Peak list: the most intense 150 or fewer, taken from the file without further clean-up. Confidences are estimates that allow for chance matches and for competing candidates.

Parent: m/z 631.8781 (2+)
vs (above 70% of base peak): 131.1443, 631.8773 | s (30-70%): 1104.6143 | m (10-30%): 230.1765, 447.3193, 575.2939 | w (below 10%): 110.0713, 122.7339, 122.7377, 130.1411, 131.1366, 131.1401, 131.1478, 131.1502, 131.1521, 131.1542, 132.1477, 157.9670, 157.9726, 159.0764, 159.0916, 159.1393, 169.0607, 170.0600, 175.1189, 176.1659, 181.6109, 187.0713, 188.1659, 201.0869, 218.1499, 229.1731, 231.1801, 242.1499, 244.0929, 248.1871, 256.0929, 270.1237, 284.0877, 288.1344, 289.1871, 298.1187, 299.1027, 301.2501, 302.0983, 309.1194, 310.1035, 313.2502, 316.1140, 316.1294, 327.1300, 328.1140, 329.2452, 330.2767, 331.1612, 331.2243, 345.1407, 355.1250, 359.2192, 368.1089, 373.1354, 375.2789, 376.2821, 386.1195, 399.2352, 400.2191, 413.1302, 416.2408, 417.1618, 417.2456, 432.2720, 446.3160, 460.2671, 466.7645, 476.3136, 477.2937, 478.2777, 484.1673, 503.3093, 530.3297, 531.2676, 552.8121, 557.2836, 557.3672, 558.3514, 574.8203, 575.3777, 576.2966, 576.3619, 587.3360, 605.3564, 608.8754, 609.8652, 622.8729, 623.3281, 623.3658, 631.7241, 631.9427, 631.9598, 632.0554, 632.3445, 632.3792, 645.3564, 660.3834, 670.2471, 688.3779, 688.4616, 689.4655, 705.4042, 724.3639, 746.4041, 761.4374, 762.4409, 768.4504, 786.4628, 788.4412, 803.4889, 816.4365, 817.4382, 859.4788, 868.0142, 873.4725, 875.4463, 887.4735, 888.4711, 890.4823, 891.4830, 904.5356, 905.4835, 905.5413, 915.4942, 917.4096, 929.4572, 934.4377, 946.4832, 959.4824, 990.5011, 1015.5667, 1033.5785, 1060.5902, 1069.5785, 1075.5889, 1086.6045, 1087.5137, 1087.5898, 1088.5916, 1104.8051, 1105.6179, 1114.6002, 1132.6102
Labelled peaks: 130.1411 (reporter ion); 131.1366 (reporter ion); 131.1401 (reporter ion); 131.1443 (reporter ion); 131.1478 (reporter ion); 131.1502 (reporter ion); 331.2243 (a1); 359.2192 (b1); 376.2821 (y1); 432.2720 (a2); 447.3193 (y2); 460.2671 (b2); 557.2836 (b3-H2O); 557.3672 (y3-H2O); 558.3514 (y3-NH3); 575.2939 (b3); 575.3777 (y3); 576.2966 (b3+i); 622.8729 (prec-H2O^2); 623.3658 (prec-NH3^2); 631.8773 (prec^2); 660.3834 (a4); 688.3779 (b4); 688.4616 (y4); 689.4655 (y4+i); 786.4628 (y5-NH3); 788.4412 (a5); 803.4889 (y5); 816.4365 (b5); 817.4382 (b5+i); 859.4788 (a6); 887.4735 (b6); 888.4711 (b6+i); 904.5356 (y6); 905.5413 (y6+i)
Proposed peptides:
1. (tmt)-ETDLQAK(tmt) (0.99)
Monoisotopic mass: 1261.7284 Da
Share of listed intensity explained: 67%
Bond coverage: 6 of 6
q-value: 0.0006
Taxon: Escherichia coli
Measured neutral mass: 1261.742 Da
Residues the ladder does not order: none

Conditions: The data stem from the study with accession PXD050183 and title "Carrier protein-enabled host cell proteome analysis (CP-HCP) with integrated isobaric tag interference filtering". This one is from Escherichia coli. The study tests how a high-abundance recombinant protein (BSA) interferes with quantification of E. coli host cell proteins in TMT-multiplexed carrier-proteome experiments. It compares MS2 and MS3 (SPS with real-time search) acquisition methods and introduces an interference detection channel to flag co-isolation and co-fragmentation. Experimental condition: strain: DH5-alpha; material: cell lysate digest; medium: LB broth. The proteins were cleaved with trypsin. How were the spectra acquired? On Orbitrap Fusion, using HCD.